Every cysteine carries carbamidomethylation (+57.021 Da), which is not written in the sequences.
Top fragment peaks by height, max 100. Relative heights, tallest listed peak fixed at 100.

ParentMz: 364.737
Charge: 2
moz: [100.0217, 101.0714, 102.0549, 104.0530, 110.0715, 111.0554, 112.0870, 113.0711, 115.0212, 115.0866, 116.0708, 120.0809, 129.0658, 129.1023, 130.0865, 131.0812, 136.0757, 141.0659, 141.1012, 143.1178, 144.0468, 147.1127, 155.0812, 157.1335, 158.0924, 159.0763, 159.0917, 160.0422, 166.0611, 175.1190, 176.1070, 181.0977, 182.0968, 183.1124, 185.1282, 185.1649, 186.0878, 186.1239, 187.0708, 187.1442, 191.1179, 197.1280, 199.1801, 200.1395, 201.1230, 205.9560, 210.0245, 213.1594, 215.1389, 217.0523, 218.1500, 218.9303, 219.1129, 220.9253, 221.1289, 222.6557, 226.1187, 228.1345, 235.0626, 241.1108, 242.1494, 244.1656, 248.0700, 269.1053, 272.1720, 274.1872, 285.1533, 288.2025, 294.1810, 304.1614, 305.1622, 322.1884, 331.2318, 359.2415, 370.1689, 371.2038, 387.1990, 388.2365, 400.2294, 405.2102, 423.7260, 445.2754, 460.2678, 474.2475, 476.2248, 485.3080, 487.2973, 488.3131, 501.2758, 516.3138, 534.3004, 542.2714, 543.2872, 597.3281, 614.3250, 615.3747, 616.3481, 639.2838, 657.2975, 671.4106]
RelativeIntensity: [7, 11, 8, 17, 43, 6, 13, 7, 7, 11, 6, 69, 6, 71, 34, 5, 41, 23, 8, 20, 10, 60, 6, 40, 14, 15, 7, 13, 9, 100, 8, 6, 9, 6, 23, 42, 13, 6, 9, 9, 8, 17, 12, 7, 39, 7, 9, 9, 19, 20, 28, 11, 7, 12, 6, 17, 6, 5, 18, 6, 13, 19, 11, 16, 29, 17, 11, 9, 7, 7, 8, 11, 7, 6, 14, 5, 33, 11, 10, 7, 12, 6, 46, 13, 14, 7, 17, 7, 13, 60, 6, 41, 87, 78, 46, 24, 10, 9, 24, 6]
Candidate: IVANLAK (very strong)
Modifications: none; Chemical formula: C33H61N9O9; Backbone bonds with an ion: 6 of 6; Neutral mass: 727.459 Da; Stretches of unproven order: none
Ion assignments:
147.1127	y_1
218.1500	y_2
331.2318	y_3
445.2754	y_4
516.3138	y_5
615.3747	y_6
213.1594	b_2
129.1023	y_1-H2O
130.0865	y_1-NH3
200.1395	y_2-H2O
201.1230	y_2-NH3
185.1649	a_2

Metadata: Protein digestion was performed with trypsin. Multiply charged fragments may be listed at their singly charged m/z, since the data were charge-deconvoluted.